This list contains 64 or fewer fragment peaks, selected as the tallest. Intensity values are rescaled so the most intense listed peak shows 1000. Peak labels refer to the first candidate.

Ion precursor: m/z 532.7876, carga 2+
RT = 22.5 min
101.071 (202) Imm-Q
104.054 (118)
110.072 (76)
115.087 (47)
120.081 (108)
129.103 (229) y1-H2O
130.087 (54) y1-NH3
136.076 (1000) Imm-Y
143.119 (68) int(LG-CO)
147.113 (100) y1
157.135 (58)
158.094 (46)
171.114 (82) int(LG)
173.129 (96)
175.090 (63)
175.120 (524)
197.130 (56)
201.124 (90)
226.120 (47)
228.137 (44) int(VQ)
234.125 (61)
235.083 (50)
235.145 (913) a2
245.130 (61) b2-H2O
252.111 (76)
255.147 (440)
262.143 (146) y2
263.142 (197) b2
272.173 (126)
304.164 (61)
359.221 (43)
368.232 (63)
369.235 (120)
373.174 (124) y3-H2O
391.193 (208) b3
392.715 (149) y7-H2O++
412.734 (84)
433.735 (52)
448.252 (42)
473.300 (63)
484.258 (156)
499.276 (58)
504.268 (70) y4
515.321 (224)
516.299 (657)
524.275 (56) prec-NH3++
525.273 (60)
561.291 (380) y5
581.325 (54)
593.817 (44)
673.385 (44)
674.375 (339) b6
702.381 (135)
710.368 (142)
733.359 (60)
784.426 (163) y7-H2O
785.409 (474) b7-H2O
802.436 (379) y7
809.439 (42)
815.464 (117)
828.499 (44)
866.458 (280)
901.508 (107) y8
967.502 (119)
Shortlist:
#1 YVQLGLEDK, very high, 99%
Modified residues: none | Formula: C48H77N11O16 | Theoretical neutral mass: 1063.5550 Da | Error: +5.3 ppm | Share of listed intensity explained: 53% | Backbone bonds with an ion: 8 of 8 | From protein: Quinone-modifying oxidoreductase subunit QmoC (SAMN02745219_03062, A0A1M6L5C9) | Precursor neutral mass: 1063.561 Da | Stretches of unproven order: none

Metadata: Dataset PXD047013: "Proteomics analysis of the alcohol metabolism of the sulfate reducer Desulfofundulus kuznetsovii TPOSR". The sample originates from Desulfofundulus sp. TPOSR. The digesting enzyme was trypsin. These are HCD spectra acquired on Orbitrap Exploris 480.